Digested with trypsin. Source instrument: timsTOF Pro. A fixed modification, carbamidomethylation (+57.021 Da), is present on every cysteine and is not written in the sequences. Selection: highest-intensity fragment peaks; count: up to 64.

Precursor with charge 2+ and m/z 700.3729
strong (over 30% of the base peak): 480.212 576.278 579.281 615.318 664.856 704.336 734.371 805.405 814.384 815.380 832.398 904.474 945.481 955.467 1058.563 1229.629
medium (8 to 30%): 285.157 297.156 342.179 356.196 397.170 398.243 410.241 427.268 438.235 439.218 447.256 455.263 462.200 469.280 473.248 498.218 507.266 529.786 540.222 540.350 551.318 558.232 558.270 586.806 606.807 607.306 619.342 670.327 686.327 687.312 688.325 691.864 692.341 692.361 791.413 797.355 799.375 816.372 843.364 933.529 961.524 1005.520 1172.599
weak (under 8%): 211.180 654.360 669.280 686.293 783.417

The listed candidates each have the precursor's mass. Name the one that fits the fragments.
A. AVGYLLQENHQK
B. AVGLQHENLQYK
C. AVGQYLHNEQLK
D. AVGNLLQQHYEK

Option D. Count of matched b and y ions: 5 for A, 8 for B, 6 for C and 16 for D.

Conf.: 99%
Marked peaks: int. GNL 285.16, b4 342.18, int. GNLL 398.24, a5 427.27, b5-NH3 438.24, y3 439.22, b5 455.26, int. NLLQ 469.28, y7²⁺ 473.25, int. LQQH 507.27, y8²⁺ 529.79, b6-NH3 551.32, int. QHYE 558.23, y4-H2O 558.27, y4 576.28, y9²⁺ 586.81, y10-NH3²⁺ 606.81, y10²⁺ 615.32, y11²⁺ 664.86, y5-H2O 686.33, y5-NH3 687.31, parent-NH3²⁺ 691.86, parent-NH3²⁺ isotope 692.36, y5 704.34, y6-H2O 814.38, y6-NH3 815.38, y6 832.40, a9 933.53, y7 945.48, b9 961.52, y8 1058.56, y9 1172.60, y10 1229.63